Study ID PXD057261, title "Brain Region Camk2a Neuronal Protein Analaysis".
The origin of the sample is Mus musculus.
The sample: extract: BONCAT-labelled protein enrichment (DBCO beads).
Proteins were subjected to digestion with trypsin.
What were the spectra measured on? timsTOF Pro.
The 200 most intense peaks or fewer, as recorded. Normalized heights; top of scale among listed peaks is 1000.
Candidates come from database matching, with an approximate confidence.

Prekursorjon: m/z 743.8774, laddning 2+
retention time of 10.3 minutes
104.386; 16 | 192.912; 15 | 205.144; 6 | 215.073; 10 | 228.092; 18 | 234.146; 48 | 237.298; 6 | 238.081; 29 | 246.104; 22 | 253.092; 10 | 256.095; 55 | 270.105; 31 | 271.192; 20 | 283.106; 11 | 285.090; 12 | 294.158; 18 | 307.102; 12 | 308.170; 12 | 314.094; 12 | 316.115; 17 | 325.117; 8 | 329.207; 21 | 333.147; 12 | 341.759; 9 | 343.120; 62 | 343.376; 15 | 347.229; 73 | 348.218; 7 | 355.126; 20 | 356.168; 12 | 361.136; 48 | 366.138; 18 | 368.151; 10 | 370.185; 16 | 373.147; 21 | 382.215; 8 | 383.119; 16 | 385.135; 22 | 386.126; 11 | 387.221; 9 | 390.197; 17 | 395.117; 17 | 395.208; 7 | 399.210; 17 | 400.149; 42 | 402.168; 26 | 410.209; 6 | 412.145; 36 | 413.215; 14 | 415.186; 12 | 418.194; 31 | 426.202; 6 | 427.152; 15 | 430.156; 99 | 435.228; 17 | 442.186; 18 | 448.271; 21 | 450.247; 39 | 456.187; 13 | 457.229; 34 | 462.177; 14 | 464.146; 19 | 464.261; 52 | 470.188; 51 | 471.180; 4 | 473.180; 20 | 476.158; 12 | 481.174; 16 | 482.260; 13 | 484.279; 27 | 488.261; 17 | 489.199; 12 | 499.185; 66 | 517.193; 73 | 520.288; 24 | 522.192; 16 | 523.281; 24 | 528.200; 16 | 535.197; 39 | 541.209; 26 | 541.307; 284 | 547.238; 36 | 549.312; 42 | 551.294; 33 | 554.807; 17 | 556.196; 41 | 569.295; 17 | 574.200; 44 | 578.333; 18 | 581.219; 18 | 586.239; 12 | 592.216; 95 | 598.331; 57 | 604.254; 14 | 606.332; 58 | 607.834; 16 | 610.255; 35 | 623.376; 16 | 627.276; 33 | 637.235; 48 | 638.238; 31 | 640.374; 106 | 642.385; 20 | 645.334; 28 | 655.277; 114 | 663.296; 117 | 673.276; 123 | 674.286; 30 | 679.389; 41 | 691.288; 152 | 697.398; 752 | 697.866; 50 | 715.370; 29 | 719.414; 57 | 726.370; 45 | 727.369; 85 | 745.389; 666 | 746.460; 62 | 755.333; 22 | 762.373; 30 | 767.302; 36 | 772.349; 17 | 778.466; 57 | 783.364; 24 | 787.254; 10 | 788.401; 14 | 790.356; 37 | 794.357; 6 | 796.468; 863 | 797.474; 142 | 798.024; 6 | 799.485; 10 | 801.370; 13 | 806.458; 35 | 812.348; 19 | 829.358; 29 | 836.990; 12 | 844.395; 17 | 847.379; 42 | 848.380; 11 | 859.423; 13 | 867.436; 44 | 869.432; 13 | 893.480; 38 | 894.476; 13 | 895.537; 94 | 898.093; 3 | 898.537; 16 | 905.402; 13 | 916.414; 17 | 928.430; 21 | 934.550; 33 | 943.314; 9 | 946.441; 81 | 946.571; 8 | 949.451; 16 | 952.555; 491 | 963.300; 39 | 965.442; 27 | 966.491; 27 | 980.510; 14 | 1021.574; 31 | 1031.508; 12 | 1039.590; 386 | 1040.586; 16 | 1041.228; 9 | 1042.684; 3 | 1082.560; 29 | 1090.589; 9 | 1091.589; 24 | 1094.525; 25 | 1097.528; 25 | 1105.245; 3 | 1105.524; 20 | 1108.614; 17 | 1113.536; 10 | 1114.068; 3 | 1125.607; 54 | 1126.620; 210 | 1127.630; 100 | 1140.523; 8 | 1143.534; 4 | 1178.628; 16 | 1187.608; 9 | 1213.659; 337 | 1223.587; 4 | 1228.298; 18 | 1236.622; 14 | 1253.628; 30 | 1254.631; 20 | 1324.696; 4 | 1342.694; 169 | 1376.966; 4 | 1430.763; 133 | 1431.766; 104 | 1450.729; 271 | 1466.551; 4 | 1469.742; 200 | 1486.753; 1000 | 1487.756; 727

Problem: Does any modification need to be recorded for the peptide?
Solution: Negative.

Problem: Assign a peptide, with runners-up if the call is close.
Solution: {"GSESSSGVVGVGHLSK": "99%"}

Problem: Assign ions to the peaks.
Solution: y(2) = 234.146, a(3) = 246.104, b(3)-18 = 256.095, internal-VGH = 294.158, internal-GHL = 308.170, b(4)-18 = 343.120, y(3) = 347.229, b(4) = 361.136, b(5)-18 = 430.156, y(9)^2+ = 448.271, y(4) = 484.279, b(6)-18 = 517.193, y(11)^2+ = 520.288, b(6) = 535.197, y(5) = 541.307, y(12)-18^2+ = 554.807, b(7)-18 = 574.200, b(7) = 592.216, y(13)-18^2+ = 598.331, y(6) = 640.374, a(8) = 663.296, b(8)-18 = 673.276, y(7)-18 = 679.389, b(8) = 691.288, y(7) = 697.398, y(15)^2+ = 715.370, b(9)-18 = 772.349, y(8)-18 = 778.466, b(9) = 790.356, y(8) = 796.468, y(8) isotope = 797.474, b(10)-18 = 829.358, b(10) = 847.379, b(10) isotope = 848.380, y(9) = 895.537, b(11)-18 = 928.430, y(10)-18 = 934.550, b(11) = 946.441, y(10) = 952.555, y(11)-18 = 1021.574, y(11) = 1039.590, y(11) isotope = 1040.586, y(12)-18 = 1108.614, y(12) = 1126.620, y(12) isotope = 1127.630, b(13) = 1140.523, y(13) = 1213.659, b(14) = 1253.628, b(14) isotope = 1254.631, y(14)-18 = 1324.696, y(14) = 1342.694, p = 1486.753, p isotope = 1487.756

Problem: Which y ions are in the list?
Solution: y2, y3, y4, y5, y6, y7, y8, y9, y10, y11, y12, y13, y14 and y15.

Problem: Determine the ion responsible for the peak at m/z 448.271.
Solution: m/z 448.271 corresponds to y(9)^2+, i.e. the last 9 residues (VVGVGHLSK), charge 2+.

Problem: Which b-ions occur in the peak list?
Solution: b4, b6, b7, b8, b9, b10, b11, b13 and b14.